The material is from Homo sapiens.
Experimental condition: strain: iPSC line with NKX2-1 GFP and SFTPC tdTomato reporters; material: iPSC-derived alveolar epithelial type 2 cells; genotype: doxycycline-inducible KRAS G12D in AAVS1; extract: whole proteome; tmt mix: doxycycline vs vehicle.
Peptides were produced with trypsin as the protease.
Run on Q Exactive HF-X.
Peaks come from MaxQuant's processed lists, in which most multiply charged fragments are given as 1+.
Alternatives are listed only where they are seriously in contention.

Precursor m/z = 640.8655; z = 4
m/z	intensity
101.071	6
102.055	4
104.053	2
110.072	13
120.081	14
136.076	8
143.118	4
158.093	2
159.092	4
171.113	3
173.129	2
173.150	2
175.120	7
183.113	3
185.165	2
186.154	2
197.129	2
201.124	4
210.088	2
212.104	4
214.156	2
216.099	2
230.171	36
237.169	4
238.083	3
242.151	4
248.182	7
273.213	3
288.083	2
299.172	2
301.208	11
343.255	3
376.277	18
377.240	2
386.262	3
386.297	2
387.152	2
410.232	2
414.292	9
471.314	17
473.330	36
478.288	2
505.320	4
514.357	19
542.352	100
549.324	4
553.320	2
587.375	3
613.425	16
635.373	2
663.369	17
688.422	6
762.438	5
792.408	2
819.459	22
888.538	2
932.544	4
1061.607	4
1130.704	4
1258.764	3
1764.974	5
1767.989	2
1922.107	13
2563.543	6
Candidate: (+229.16)-FTANVGIQIVGDDLTVTNPK(+229.16), 99%
Modified residues: a TMT 6/10/11-plex tag on the N-terminus and a TMT 6/10/11-plex tag on K20 | Chemical formula: C109[13C]8H192N26[15N]2O35 | Monoisotopic mass: 2559.4314 Da | Precursor mass error: +0.6 ppm | Explained intensity: 37% | Bond coverage: 12 of 19 | Protein match: Gamma-enolase (ENO2, P09104) | Organism: Homo sapiens | Observed mass: 2559.433 Da
Fragment matches: 101.07 = immonium Q, 120.08 = immonium F, 230.17 = whole tag, 237.17 = y2^2, 288.08 = internal GDD, 299.17 = internal GIQ, 376.28 = y1, 377.24 = b1, 387.15 = internal VGDD, 473.33 = y2, 478.29 = b2, 549.32 = b3, 587.38 = y3, 635.37 = a4, 663.37 = b4, 688.42 = y4, 762.44 = b5, 819.46 = b6, 888.54 = y6, 932.54 = b7